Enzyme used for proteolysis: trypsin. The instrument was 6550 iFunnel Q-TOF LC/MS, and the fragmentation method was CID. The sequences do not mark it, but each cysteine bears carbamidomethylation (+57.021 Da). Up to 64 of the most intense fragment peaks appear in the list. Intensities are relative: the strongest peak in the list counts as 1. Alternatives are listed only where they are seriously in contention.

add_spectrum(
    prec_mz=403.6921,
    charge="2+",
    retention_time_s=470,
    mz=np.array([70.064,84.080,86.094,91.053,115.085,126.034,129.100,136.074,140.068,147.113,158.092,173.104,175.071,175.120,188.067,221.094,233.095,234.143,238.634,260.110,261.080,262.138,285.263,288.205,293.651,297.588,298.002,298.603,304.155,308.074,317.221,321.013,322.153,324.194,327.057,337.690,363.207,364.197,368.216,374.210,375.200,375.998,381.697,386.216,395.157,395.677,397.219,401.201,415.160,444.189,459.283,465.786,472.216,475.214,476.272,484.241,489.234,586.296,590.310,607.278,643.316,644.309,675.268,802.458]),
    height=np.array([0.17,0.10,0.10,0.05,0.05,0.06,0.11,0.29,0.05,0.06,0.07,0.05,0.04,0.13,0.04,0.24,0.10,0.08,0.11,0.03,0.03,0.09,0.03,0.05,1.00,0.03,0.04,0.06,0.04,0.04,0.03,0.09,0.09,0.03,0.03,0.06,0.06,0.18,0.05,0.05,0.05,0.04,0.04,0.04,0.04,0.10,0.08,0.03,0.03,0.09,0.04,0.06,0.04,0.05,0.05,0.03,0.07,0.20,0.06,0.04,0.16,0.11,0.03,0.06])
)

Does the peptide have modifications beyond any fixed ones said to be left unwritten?
None.

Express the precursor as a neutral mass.
805.370 Da, obtained as 2 × (m/z − 1.00728).

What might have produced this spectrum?
YGPNAER
Est. probability: 99%

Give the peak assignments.
70.064 (P immonium), 136.074 (Y immonium), 158.092 (y1-17), 175.120 (y1), 221.094 (b2), 293.651 (y5^2), 375.200 (y3), 415.160 (b4-17), 472.216 (y4-17), 489.234 (y4), 586.296 (y5), 643.316 (y6)

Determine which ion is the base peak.
The m/z 293.651 peak is y5^2, meaning the last 5 residues (PNAER), charge 2+.

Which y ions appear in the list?
y1, y3, y4, y5 and y6.

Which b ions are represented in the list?
b2.